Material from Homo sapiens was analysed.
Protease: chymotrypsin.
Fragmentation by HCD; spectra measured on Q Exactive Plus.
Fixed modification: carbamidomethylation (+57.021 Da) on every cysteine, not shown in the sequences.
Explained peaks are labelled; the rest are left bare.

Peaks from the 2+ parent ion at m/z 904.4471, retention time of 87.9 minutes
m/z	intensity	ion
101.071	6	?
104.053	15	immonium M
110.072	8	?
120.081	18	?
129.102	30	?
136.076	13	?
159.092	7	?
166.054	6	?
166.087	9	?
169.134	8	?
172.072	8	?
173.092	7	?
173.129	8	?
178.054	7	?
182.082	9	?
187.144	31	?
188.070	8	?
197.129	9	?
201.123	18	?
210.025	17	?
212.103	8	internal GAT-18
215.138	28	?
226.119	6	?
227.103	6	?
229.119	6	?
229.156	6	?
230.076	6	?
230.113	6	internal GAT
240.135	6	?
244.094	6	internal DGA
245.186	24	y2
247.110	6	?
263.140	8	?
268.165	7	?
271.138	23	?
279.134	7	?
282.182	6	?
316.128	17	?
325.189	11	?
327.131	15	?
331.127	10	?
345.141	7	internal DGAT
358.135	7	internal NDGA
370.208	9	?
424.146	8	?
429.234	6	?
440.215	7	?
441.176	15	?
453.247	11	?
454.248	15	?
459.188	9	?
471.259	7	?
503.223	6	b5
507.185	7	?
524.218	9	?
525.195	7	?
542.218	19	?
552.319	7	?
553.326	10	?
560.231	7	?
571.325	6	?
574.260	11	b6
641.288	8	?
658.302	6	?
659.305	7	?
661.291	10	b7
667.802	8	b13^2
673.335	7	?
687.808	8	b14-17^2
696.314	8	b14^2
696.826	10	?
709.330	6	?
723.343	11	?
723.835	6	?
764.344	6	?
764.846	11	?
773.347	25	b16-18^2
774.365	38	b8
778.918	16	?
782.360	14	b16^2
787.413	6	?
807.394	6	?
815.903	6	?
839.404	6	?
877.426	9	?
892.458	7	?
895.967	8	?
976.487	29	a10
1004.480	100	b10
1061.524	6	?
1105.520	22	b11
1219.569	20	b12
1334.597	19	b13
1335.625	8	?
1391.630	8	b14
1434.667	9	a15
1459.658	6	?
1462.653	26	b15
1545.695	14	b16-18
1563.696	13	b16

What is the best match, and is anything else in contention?
SSGRDASLMVTNDGATIL - confident, 99%

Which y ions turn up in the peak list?
y2.